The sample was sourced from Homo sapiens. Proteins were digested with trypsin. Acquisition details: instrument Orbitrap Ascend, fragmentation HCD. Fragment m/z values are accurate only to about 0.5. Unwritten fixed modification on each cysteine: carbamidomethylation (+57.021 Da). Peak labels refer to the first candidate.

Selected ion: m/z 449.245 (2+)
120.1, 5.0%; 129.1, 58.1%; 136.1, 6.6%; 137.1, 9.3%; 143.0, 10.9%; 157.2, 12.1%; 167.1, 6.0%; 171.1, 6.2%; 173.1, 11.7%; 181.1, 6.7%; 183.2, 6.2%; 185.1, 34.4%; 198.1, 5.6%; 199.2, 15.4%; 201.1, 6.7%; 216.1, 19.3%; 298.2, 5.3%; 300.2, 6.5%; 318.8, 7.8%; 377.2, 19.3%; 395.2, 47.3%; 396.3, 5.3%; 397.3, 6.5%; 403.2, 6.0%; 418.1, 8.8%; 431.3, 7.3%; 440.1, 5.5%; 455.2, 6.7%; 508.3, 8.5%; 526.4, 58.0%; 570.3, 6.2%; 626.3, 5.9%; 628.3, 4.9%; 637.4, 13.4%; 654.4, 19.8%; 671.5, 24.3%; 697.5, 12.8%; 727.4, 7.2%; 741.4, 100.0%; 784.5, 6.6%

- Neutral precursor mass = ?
  The expression (m/z − 1.00728) × 2 evaluates to 896.475 Da.

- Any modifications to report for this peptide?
  Yes, record a heavy SILAC label on R8.

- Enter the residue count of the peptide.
  It has 8 residues.

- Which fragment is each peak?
  185.1,y1 +R(+10.01)
298.2,y2 +L
395.2,y3 +P
526.4,y4 +M
654.4,y5 +Q
741.4,y6 +S
157.2,b2 +GV
167.1,y1-H2O
377.2,y3-H2O
637.4,y5-NH3
129.1,a2
216.1,a3
396.3,y3 isotope

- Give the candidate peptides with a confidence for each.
  GVSQMPLR(+10.01) 99%